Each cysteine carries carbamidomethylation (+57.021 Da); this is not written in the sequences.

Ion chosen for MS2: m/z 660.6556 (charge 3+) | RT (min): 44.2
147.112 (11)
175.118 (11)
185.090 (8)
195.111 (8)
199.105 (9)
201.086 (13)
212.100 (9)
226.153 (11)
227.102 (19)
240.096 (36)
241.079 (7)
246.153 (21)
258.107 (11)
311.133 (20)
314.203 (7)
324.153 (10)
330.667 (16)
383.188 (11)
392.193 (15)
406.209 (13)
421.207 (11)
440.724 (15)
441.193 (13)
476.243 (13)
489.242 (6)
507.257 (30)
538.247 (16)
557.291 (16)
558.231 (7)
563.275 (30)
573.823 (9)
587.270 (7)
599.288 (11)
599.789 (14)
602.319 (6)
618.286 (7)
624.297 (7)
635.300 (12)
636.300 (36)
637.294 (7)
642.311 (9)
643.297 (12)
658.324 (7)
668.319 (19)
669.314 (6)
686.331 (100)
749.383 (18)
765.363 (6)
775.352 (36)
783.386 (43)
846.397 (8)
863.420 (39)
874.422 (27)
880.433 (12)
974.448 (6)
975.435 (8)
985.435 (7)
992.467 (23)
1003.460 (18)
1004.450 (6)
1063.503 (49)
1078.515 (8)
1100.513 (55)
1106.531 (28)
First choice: KPTTEEPPPEVDPSTEAR - confident
Elemental formula: C84H134N22O33
Precursor mass error: -1.7 ppm
Bonds covered: 13 of 17
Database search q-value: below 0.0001
From protein: Glucosidase 2 subunit beta (MEDL_37522, A0A8S3SXE6)
Location: 265-282
Species: Mytilus edulis
Precursor neutral mass: 1978.945 Da
Order not shown by the fragments: K1-P2, T3-E5, T15-E16
Peak assignments: 175.118 [y1+ +R], 246.153 [y2+ +A], 476.243 [y4+ +TE], 563.275 [y5+ +S], 330.667 [y6++ +P], 775.352 [y7+ +D], 874.422 [y8+ +V], 1003.460 [y9+ +E], 1100.513 [y10+ +P], 599.288 [y11++ +P], 226.153 [b2+ +KP], 557.291 [b5+ +TTE], 686.331 [b6+ +E], 783.386 [b7+ +P], 392.193 [b7++], 880.433 [b8+ +P], 440.724 [b8++], 489.242 [b9++ +P], 1106.531 [b10+ +E], 642.311 [y6-H2O+], 643.297 [y6-NH3+], 668.319 [b6-H2O+], 765.363 [b7-H2O+], 383.188 [b7-H2O++], 863.420 [b8-NH3+], 185.090 [PS internal], 195.111 [PP internal], 199.105 [PT internal], 201.086 [EA internal], 227.102 [EP internal], 324.153 [EPP internal], 421.207 [EPPP internal], 441.193 [PEVD internal], 538.247 [PPEVD internal], 635.300 [PPPEVD internal], 599.789 [y11++ M+1]

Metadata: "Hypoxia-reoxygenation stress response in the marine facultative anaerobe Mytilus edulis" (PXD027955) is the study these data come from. The origin of the sample is Mytilus edulis. Protein digestion was performed with trypsin. Acquisition was done on Q Exactive.